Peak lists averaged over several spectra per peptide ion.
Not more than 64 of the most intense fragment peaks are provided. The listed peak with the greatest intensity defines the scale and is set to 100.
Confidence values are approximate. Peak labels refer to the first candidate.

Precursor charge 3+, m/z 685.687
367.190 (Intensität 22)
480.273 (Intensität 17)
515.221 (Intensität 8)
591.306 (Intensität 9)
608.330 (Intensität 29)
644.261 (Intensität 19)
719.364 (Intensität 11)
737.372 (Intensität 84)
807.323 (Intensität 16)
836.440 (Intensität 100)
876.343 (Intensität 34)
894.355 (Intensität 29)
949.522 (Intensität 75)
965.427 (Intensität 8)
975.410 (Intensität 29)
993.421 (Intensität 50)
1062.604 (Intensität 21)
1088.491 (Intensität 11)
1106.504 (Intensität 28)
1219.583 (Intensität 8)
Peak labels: 367.190 y3, 480.273 y4, 515.221 b6, 591.306 y5-NH3, 608.330 y5, 644.261 b7, 719.364 y6-H2O, 737.372 y6, 807.323 b8, 836.440 y7, 876.343 b9-H2O, 894.355 b9, 949.522 y8, 965.427 a10, 975.410 b10-H2O, 993.421 b10, 1062.604 y9, 1088.491 b11-H2O, 1106.504 b11, 1219.583 b12
Proposed peptides:
- GPGTAMEYSVILVEQLYGK (0.99)
PTMs: none
Chemical formula: C93H147N21O29S
Calculated monoisotopic mass: 2054.0394 Da
Matched intensity: 100%
Stretches of unproven order: G1-M6, Y17-K19

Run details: The analysed material came from Zea mays. Acquired with CID fragmentation.